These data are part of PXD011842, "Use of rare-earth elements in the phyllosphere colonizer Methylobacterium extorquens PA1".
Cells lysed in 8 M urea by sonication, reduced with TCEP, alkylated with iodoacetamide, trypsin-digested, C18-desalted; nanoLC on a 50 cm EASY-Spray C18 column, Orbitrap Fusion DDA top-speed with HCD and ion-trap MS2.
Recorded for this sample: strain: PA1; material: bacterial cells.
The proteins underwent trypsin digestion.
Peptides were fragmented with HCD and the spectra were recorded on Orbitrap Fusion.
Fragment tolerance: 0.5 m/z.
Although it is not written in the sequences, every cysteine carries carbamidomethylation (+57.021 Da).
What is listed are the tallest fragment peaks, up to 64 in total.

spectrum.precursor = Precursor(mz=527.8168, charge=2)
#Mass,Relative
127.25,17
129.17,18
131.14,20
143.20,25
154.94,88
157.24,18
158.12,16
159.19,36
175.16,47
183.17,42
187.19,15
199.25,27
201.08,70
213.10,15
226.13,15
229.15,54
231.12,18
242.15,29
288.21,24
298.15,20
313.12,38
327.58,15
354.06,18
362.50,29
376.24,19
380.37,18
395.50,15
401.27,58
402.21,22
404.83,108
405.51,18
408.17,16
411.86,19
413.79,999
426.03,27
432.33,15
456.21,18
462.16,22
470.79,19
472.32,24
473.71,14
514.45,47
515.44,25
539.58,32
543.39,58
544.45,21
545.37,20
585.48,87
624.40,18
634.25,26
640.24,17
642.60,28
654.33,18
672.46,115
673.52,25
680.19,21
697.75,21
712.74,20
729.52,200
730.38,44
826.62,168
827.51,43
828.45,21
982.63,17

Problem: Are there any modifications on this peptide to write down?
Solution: No modification to report.

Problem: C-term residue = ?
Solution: Residue: arginine (R).

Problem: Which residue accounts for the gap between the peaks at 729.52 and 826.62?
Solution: The two peaks differ by 97.10; this matches proline (P), residue mass 97.05.

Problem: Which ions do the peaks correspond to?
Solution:
y1	175.16
y2	288.21
y3	401.27
y4	514.45
y5	585.48
y6	672.46
y7	729.52
y8	826.62
y8++	413.79
b2	229.15
y8-H2O++	404.83
a2	201.08
y3 isotope	402.21
y6 isotope	673.52
y7 isotope	730.38
y8 isotope	827.51

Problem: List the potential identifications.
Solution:
#1 LDPGSALLLR (confident)